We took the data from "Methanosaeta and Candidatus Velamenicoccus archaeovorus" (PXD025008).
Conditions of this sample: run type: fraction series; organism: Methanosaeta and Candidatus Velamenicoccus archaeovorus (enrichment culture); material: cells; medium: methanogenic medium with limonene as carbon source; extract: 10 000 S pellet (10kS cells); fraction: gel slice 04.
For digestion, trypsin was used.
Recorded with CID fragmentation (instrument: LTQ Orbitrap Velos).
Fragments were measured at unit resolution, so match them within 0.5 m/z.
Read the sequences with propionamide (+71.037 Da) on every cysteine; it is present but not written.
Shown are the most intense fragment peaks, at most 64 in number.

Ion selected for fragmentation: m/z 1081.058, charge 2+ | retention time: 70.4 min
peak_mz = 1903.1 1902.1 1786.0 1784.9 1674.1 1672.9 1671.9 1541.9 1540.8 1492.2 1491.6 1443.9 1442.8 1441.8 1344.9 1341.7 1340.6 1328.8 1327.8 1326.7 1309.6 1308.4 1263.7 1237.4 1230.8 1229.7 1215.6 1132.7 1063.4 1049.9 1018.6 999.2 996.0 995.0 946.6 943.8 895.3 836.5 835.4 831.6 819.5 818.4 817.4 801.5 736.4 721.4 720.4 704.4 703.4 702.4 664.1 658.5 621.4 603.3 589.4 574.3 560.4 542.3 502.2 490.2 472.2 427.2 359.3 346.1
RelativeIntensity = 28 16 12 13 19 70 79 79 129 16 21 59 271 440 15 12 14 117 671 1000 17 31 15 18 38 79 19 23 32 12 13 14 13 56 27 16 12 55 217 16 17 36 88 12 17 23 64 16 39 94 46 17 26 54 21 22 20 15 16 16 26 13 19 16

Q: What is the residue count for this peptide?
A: 19 residues in total.

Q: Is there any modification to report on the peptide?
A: No, none.

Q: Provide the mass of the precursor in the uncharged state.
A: The neutral mass is 2160.101 Da, from (m/z − 1.00728) × 2.

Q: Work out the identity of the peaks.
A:
472.2 b4-H2O
603.3 b5-H2O
621.4 b5
664.1 y12(2+)
702.4 y6 or b6-H2O
720.4 b6
817.4 b7-H2O
835.4 b7
946.6 y8
1132.7 y10
1215.6 b11
1229.7 y11
1230.8 y11 iso1
1326.7 y12
1327.8 y12 iso1
1441.8 y13
1442.8 y13 iso1
1540.8 y14
1541.9 y14 iso1
1671.9 y15
1672.9 y15 iso1

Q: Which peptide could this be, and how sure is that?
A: FQTIMVDPPSVDETVEILK
Reliability: very high, 99%

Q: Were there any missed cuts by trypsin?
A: No.